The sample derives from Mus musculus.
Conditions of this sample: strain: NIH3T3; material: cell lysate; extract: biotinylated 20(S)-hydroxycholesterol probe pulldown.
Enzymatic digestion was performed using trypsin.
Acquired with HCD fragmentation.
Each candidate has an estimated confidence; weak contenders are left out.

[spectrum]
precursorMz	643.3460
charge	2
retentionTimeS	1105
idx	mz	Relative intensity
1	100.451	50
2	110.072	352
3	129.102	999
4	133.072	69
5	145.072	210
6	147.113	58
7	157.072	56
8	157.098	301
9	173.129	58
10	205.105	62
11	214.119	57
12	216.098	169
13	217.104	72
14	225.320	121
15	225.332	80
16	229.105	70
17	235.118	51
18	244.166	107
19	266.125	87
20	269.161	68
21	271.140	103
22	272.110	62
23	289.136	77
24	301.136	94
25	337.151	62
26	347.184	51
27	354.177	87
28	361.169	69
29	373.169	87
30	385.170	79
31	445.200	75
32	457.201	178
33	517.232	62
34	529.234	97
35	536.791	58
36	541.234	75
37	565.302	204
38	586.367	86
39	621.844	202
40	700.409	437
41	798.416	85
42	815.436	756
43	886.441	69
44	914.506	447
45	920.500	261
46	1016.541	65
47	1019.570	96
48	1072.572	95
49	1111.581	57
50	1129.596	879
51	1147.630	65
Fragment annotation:
129.102  a(1)
147.113  y(1)
157.098  b(1)
214.119  b(2)
216.098  int. GGT
244.166  y(2)
271.140  b(3)
354.177  b(4)-H2O
373.169  int. GTVD
536.791  y(10)^2+
565.302  y(11)^2+
586.367  y(5)
700.409  y(6)
798.416  y(7)-NH3
815.436  y(7)
914.506  y(8)
1072.572  y(10)
1111.581  y(11)-H2O
1129.596  y(11)
Possible peptides:
* [+43.0058]-IGGTVDNSVRPK - fair
Precursor neutral mass: 1284.677 Da